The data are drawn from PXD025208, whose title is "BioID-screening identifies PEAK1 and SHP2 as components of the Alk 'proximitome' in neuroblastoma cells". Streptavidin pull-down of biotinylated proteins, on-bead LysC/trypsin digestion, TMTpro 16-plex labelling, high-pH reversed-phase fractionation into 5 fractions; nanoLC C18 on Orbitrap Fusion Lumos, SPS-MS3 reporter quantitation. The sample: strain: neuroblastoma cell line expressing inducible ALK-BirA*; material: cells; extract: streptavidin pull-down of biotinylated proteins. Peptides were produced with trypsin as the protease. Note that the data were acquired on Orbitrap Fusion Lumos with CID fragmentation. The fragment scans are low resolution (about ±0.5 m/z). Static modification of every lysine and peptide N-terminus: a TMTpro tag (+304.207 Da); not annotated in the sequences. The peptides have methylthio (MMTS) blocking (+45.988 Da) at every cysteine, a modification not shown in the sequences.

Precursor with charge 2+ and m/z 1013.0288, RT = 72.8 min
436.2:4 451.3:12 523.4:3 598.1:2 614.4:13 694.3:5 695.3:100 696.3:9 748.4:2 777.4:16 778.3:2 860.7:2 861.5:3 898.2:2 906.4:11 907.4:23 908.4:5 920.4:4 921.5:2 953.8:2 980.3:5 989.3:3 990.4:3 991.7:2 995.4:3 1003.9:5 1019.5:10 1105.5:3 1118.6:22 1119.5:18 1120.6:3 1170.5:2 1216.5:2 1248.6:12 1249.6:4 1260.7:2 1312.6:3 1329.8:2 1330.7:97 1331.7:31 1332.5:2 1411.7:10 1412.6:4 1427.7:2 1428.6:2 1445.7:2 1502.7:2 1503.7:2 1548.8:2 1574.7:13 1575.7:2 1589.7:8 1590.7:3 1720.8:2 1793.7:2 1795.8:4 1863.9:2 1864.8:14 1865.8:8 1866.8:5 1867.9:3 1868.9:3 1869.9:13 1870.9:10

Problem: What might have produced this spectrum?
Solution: MSGDPDVLEYYK
Estimated probability: 0.99

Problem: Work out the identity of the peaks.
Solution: 451.3 (y1), 614.4 (y2), 777.4 (y3), 906.4 (y4), 1019.5 (y5), 1118.6 (y6), 1330.7 (y8), 1445.7 (y9), 1502.7 (y10), 1589.7 (y11), 436.2 (b1), 523.4 (b2), 695.3 (b4), 907.4 (b6), 1248.6 (b9), 1411.7 (b10), 1574.7 (b11), 1312.6 (y8-H2O), 1427.7 (y9-H2O), 1003.9 (parent-H2O++), 696.3 (b4 isotope), 778.3 (y3 isotope), 908.4 (b6 isotope), 1249.6 (b9 isotope), 1331.7 (y8 isotope), 1412.6 (b10 isotope), 1503.7 (y10 isotope), 1575.7 (b11 isotope), 1590.7 (y11 isotope)

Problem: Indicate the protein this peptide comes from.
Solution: GRB2-associated-binding protein 2 (GAB2, Q9UQC2), residues 39 to 50.

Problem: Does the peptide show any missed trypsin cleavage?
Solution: Missed sites: 0.

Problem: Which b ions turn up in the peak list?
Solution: b1, b2, b4, b6, b9, b10 and b11.

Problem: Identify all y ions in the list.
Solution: y1, y2, y3, y4, y5, y6, y8, y9, y10 and y11.